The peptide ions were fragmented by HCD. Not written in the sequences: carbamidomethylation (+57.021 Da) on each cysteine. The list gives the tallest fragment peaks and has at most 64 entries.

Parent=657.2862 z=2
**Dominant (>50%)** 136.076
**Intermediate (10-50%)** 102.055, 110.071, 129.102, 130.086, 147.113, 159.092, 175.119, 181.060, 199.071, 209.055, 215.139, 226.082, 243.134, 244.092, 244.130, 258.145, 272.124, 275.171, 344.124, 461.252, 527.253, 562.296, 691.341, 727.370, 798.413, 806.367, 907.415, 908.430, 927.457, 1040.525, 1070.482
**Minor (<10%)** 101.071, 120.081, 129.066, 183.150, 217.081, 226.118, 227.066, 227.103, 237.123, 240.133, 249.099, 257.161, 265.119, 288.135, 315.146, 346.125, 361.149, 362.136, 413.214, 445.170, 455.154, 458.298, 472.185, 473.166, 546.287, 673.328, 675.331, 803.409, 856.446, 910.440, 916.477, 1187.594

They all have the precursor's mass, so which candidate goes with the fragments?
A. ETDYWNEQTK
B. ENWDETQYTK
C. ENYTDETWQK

ENYTDETWQK, candidate C. The matched b and y ions number 2 for A, 3 for B and 9 for C.

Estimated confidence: firm
Fragment ions: 101.071: immonium Q, 102.055: a1, 129.102: y1-H2O, 130.086: y1-NH3, 136.076: immonium Y, 147.113: y1, 159.092: immonium W, 199.071: int TD-H2O, 217.081: int TD, 226.082: b2-H2O, 227.066: b2-NH3, 237.123: int YT-CO, 244.092: b2, 257.161: y2-H2O, 258.145: y2-NH3, 265.119: int YT, 275.171: y2, 288.135: int TW, 315.146: int WQ, 346.125: int TDE, 461.252: y3, 562.296: y4, 673.328: y5-H2O, 691.341: y5, 806.367: y6, 907.415: y7, 1070.482: y8
Probably mixed in: DGVIEASINHEK/2 at m/z 656.33, with 272.124: b3, 413.214: y3, 527.253: y4, 727.370: y6, 798.413: y7, 927.457: y8